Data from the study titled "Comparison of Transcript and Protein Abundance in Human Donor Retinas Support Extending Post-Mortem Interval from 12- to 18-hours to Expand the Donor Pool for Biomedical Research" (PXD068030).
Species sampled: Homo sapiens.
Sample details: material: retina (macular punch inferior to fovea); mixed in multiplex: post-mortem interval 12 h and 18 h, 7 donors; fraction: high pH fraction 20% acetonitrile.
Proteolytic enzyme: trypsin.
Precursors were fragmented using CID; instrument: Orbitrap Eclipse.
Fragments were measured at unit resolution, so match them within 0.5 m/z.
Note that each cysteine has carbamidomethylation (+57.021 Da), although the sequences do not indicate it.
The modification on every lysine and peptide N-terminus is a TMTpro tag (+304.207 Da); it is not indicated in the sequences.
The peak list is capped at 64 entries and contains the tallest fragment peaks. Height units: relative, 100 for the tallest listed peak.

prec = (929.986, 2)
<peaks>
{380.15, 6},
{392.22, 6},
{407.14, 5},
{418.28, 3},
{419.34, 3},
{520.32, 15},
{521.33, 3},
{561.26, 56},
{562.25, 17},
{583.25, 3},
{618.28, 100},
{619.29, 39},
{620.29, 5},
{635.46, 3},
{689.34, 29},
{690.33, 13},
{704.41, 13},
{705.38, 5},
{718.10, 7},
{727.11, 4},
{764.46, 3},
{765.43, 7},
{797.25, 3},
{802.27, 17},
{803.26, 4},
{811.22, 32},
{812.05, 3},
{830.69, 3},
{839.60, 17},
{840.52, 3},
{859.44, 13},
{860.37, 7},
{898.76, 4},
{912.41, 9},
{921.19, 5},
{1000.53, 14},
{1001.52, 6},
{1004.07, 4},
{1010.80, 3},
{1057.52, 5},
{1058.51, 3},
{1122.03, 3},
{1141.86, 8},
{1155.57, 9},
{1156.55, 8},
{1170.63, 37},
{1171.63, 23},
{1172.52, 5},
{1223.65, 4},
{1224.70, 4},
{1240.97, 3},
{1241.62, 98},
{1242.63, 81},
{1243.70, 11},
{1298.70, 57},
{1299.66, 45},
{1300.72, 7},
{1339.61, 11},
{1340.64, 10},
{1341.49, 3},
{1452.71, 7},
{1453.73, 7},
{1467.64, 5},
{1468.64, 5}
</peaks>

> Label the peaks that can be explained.
618.28 = y7; 1241.62 = b10; 1242.63 = y14; 1298.70 = b11; 561.26 = y6; 1299.66 = b11 iso1; 619.29 = y7 iso1; 1170.63 = b9; 689.34 = y8; 1171.63 = b9 iso1; 802.27 = y9; 562.25 = y6 iso1; 520.32 = b2; 1000.53 = b7; 859.44 = y10; 704.41 = b4; 690.33 = y8 iso1; 1339.61 = y15; 1243.70 = y14 iso1; 1340.64 = y15 iso1; 1155.57 = y13; 912.41 = b6-NH3 or y11-H2O; 1156.55 = y13 iso1; 860.37 = y10 iso1; 1452.71 = b13; 1453.73 = b13 iso1; 1001.52 = b7 iso1; 392.22 = b1; 407.14 = y4; 705.38 = b4 iso1; 1468.64 = y16 iso1; 1467.64 = y16; 1057.52 = b8; 803.26 = y9 iso1; 1224.70 = b10-NH3; 1223.65 = b10-H2O; 521.33 = b2 iso1

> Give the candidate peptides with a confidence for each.
SQPSPQAGLAGPGPAGY (prob. 0.99)

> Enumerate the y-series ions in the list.
y4, y6, y7, y8, y9, y10, y13, y14, y15 and y16.

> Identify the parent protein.
Synaptojanin-1 (SYNJ1, O43426), residues 1175 to 1191.